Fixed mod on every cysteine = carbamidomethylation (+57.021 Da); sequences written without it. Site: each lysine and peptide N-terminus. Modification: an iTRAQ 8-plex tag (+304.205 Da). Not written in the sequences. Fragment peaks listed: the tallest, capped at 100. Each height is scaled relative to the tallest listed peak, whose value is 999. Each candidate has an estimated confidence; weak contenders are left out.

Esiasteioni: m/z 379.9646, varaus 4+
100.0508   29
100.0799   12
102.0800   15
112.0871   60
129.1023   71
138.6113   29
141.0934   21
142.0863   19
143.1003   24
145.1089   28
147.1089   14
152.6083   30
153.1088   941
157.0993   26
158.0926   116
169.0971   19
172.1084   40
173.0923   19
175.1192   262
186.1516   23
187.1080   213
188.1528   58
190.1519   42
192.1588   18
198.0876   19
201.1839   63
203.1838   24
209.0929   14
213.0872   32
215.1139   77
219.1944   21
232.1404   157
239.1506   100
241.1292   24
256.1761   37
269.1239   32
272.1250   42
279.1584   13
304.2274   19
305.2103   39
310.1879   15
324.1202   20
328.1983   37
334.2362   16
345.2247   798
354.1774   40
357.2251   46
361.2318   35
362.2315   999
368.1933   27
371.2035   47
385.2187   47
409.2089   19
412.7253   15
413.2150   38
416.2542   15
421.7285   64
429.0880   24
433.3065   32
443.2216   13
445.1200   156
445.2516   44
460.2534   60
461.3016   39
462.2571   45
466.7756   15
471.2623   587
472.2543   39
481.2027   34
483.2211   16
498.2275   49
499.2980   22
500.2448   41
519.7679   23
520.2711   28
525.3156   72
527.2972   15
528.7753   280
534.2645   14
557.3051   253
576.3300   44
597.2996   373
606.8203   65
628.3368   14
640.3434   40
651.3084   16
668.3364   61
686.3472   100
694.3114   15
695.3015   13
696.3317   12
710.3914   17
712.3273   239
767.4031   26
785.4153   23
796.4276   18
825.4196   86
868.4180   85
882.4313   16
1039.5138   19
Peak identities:
175.1192	y1
232.1404	y2
345.2247	y3
460.2534	y4
557.3051	y5
279.1584	y5++
686.3472	y6
421.7285	y7++
471.2623	y8++
528.7753	y9++
362.2315	b1
461.3016	b2
576.3300	b3
416.2542	b5++
158.0926	y1-NH3
215.1139	y2-NH3
328.1983	y3-NH3
443.2216	y4-NH3
668.3364	y6-H2O
825.4196	y7-NH3
412.7253	y7-H2O++
413.2150	y7-NH3++
462.2571	y8-H2O++
1039.5138	y9-NH3
519.7679	y9-H2O++
334.2362	a1
433.3065	a2
213.0872	PD internal
256.1761	VR internal
371.2035	DVR internal
385.2187	VRE internal
498.2275	REPD internal
500.2448	DVRE internal
112.0871	Imm-R-NH3
305.2103	tag ion
520.2711	y9-H2O++ M+1
Putative peptide: GVDVREPDIGR 0.99
Mods: only the fixed ones
Chemical formula: C57[13C]7H109N20[15N]O21
Matched intensity: 56%
Bond coverage: 10 of 10
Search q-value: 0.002
Protein match: C-type mannose receptor 2 (Mrc2, Q4TU93)
Location: 812-822
Residues whose order the peaks leave open: none

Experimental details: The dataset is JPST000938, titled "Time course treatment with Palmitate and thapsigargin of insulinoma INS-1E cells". The sample comes from Rattus rattus. Sample details: material: INS-1E insulinoma cells; strain: INS-1E. The digesting enzyme was trypsin. Fragment spectra were generated by HCD and measured on LTQ Orbitrap Velos.